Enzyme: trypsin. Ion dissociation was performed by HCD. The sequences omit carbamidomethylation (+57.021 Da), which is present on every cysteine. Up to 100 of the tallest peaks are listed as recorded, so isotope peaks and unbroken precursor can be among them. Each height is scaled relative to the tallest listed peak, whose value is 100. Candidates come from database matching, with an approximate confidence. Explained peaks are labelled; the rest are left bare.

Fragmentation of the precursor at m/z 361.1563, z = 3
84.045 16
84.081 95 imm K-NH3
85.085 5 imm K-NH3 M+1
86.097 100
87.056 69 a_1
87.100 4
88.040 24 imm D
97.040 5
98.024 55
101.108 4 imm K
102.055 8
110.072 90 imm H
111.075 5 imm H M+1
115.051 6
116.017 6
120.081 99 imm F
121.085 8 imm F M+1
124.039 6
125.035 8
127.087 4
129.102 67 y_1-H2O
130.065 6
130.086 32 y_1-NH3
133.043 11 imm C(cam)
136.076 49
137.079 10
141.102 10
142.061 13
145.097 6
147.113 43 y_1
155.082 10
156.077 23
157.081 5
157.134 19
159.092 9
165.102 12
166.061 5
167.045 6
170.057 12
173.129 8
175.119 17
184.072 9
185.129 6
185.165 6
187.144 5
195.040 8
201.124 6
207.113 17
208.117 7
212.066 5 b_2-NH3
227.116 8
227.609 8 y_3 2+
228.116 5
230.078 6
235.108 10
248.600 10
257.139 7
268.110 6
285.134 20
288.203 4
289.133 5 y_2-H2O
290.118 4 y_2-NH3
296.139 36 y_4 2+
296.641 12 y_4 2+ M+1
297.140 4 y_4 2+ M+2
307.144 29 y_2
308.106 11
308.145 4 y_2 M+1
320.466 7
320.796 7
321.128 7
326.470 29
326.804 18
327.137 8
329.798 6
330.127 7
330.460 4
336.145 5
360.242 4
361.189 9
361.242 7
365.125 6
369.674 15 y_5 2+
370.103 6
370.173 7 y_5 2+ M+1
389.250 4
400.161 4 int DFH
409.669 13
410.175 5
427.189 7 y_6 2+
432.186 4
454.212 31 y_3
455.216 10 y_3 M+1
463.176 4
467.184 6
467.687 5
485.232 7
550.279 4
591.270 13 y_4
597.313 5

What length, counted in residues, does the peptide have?
The peptide is 8 residues long.

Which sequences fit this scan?
NNDFHFCK
Confidence: very strong, 99%

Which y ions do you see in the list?
y1, y2, y3, y4, y5 and y6.

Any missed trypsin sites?
There are none.

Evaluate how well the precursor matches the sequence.
The calculated m/z equals 361.1555; accordingly, the error equals +2.2 ppm.

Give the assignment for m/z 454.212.
m/z 454.212, ion y_3, the last 3 residues (FCK), charge 1+.